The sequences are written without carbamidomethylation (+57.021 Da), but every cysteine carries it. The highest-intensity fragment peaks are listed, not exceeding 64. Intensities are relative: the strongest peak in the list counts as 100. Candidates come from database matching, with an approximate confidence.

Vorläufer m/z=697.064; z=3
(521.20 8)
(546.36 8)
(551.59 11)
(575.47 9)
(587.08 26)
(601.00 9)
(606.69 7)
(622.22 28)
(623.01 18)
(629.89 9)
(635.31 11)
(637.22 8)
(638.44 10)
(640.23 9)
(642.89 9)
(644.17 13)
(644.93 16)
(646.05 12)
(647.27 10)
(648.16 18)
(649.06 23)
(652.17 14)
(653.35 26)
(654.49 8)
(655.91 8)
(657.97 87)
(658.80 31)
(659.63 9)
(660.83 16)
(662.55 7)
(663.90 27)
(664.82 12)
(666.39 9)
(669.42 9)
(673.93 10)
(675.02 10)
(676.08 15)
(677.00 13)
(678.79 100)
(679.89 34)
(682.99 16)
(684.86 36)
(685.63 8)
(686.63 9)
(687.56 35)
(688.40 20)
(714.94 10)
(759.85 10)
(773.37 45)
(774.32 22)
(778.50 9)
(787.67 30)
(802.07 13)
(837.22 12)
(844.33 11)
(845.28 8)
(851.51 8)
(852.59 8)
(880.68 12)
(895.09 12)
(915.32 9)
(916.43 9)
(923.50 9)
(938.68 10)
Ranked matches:
* SGGGASVGTKPVPAAAKPAAVAPK - probable
Elemental formula: C92H157N27O28 | Calculated mass: 2088.1691 Da | Explained intensity: 10% | Cleavages seen: 5 of 23 | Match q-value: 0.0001 | Source protein: SET domain-containing protein (CHLRE_07g352600v5, A0A2K3DLG2) | Location: 339-362 | Observed mass: 2088.170 Da | Order taken from the database: S1-A5, G8-V12, P13-K17, P18-K24
Peak identities: {"y17^2": 787.67, "y7": 653.35, "y18^2": 837.22, "y19^2": 880.68, "y10 or b22^2": 923.50, "y7 isotope": 654.49, "y12^2": 546.36}

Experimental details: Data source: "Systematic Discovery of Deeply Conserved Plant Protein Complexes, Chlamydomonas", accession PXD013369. The sample was sourced from Chlamydomonas reinhardtii. Cleavage enzyme: trypsin. Peptide fragmentation: CID. Fragment tolerance: 0.5 m/z.